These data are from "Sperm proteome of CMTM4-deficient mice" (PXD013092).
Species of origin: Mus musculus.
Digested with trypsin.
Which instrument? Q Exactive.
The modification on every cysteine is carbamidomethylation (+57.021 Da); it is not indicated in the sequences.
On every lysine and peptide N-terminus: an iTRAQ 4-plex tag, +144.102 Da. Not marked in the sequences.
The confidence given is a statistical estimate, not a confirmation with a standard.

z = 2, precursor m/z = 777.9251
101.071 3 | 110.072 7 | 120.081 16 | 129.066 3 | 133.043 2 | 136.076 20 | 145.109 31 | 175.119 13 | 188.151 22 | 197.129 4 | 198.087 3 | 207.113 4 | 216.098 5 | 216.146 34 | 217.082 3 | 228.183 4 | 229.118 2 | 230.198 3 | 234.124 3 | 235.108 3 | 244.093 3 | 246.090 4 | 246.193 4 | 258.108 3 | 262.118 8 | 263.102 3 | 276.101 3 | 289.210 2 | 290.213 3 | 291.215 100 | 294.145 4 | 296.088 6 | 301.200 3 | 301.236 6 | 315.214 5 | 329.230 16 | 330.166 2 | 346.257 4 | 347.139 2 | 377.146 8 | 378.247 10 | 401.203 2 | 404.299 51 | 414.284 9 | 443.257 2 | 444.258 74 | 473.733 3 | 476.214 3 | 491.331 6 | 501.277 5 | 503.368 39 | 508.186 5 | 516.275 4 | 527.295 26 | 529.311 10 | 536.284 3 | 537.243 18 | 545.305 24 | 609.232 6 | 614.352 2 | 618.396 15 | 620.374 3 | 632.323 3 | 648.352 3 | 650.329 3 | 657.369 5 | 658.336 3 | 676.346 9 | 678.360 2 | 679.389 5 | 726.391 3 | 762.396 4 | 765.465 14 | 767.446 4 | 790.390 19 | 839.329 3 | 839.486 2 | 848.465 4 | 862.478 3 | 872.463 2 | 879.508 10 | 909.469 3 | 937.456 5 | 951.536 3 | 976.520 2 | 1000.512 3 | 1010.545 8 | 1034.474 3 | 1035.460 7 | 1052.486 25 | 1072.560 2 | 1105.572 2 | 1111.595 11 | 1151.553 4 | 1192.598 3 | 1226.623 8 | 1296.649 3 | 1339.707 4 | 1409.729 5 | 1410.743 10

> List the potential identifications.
{"ALDTMNFDVIK": "99%"}

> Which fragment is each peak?
120.081: Imm-F, 145.109: tag ion, 188.151: a1, 216.146: b1, 217.082: int(DT), 229.118: int(LD), 234.124: int(NF-CO), 235.108: int(FD-CO), 246.090: int(MN), 262.118: int(NF), 263.102: int(FD), 291.215: y1, 301.236: a2, 329.230: b2, 330.166: int(LDT), 347.139: int(TMN), 377.146: int(NFD), 404.299: y2, 444.258: b3, 476.214: int(NFDV), 503.368: y3, 508.186: int(MNFD), 527.295: b4-H2O, 545.305: b4, 618.396: y4, 648.352: a5, 658.336: b5-H2O, 676.346: b5, 762.396: a6, 765.465: y5, 790.390: b6, 862.478: y6-NH3, 879.508: y6, 909.469: a7, 937.456: b7, 1010.545: y7, 1034.474: b8-H2O, 1035.460: b8-NH3, 1052.486: b8, 1111.595: y8, 1151.553: b9, 1226.623: y9, 1339.707: y10

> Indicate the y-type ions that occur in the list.
y1, y2, y3, y4, y5, y6, y7, y8, y9 and y10.

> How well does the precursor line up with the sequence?
The calculated m/z comes out at 777.9256, for an error of -0.7 ppm.

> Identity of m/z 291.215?
The peak at m/z 291.215 belongs to y1, i.e. the last residue (K), charge 1+.

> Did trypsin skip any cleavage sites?
None.